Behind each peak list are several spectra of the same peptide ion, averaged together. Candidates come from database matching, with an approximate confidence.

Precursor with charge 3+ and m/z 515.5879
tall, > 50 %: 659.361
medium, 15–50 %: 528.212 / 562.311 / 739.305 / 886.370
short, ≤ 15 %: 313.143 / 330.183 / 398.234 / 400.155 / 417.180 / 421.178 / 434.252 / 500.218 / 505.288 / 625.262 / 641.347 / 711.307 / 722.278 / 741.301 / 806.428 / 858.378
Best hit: DFHQPNFPGASISK (confidence 99%)
Mods: none
Elemental formula: C70H101N19O21
Calculated monoisotopic mass: 1543.7419 Da
Share of listed intensity explained: 93%
Bonds covered: 8 of 13
Order taken from the database: D1-H3, S11-K14
Ions assigned:
mz,ion
313.14,int(PGAS)
330.18,y7^2+
400.16,b3
434.25,y4
500.22,a4
505.29,y5
528.21,b4
562.31,y6
625.26,b5
641.35,y7-H2O
659.36,y7
711.31,a6
722.28,b6-NH3
739.31,b6
806.43,y8
858.38,a7
886.37,b7

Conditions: The sample was prepared from Zea mays. Fragmentation used: CID.